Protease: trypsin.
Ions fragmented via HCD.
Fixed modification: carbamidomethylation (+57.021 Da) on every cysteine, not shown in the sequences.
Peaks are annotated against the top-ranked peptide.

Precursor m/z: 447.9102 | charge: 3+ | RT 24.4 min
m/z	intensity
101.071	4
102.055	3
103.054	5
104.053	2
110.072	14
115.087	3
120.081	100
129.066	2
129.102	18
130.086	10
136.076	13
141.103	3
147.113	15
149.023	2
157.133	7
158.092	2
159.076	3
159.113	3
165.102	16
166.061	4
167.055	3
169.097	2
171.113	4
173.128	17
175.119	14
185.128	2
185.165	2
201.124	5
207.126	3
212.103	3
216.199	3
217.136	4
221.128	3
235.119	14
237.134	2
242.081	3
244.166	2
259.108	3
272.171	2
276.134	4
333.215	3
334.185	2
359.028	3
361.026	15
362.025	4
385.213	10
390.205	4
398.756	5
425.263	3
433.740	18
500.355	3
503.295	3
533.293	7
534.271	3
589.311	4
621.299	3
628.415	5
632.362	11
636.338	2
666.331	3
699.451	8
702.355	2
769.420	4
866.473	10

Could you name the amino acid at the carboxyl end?
Lysine (K).

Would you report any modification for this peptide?
Negative.

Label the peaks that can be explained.
147.11 (y1); 333.22 (y3); 533.29 (y5); 632.36 (y6); 769.42 (y7); 385.21 (y7++); 866.47 (y8); 433.74 (y8++); 276.13 (b2); 129.10 (y1-H2O); 130.09 (y1-NH3); 259.11 (b2-NH3); 171.11 (int(VA)); 173.13 (int(TV-CO)); 201.12 (int(TV)); 235.12 (int(PH)); 237.13 (int(HV)); 334.19 (int(VPH)); 534.27 (int(PHVAE)); 621.30 (int(PHVAES)); 101.07 (immonium Q); 102.06 (immonium E); 110.07 (immonium H); 120.08 (immonium F)

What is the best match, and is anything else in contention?
FQTVPHVAESVK - 0.99

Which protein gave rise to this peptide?
phosphoenolpyruvate carboxykinase (GTP) (I3NX80), residues 119 to 130 (not unique: other genes encoding it, 1).